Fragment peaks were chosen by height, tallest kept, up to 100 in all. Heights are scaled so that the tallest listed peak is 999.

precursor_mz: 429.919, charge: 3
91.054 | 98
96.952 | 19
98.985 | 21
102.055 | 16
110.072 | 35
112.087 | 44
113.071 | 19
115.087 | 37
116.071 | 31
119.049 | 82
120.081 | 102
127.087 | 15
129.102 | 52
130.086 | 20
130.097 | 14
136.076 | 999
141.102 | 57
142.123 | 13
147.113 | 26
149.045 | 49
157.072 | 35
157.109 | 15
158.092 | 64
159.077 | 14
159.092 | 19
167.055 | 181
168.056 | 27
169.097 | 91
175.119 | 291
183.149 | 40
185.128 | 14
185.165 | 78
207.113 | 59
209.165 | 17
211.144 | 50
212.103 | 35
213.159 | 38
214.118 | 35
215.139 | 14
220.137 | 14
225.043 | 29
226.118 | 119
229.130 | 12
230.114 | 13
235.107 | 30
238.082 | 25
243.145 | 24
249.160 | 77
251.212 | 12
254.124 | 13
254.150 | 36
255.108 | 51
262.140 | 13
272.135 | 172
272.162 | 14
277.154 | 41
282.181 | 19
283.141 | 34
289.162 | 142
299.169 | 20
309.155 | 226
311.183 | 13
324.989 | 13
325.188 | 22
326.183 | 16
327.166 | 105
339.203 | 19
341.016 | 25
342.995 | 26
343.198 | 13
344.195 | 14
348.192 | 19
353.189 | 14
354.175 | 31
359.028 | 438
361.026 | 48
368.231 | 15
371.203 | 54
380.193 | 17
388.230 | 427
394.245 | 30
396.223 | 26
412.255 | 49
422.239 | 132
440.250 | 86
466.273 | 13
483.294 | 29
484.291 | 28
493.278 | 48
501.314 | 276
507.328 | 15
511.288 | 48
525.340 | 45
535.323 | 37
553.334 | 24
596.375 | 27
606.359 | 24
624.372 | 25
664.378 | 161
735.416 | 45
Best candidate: LPAGTIAYLVNR
Confidence in the match: high
Calculated mass: 1286.7347 Da
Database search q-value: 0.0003
Observed mass: 1286.735 Da
Assignments: 136.076 is Imm-Y; 388.230 is y3; 175.119 is y1; 501.314 is y4; 272.135 is y2-17; 664.378 is y5; 289.162 is y2; 422.239 is b5-18; 226.118 is internal PAG; 327.166 is internal PAGT; 169.097 is internal PA; 440.250 is b5; 185.165 is internal LV-28; 249.160 is internal YL-28; 158.092 is y1-17; 207.113 is internal AY-28; 141.102 is internal PA-28; 371.203 is y3-17; 211.144 is b2; 412.255 is a5; 511.288 is internal PAGTIA; 735.416 is y6; 525.340 is a6; 112.087 is Imm-R-17; 277.154 is internal YL; 183.149 is a2; 213.159 is internal LV; 535.323 is b6-18; 254.150 is internal GTI-18; 212.103 is internal AGT-18; 214.118 is internal VN; 235.107 is internal AY; 484.291 is y4-17; 596.375 is a7; 624.372 is b7; 553.334 is b6; 606.359 is b7-18; 339.203 is b4; 348.192 is internal IAY; 282.181 is b3; 157.109 is y1-18; 272.162 is internal GTI; 185.128 is internal IA; 159.077 is internal GT; 215.139 is internal TI; 343.198 is internal AGTI; 230.114 is internal AGT; 466.273 is y8-18^2

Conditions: Protein digestion was performed with trypsin. Which fragmentation method? HCD.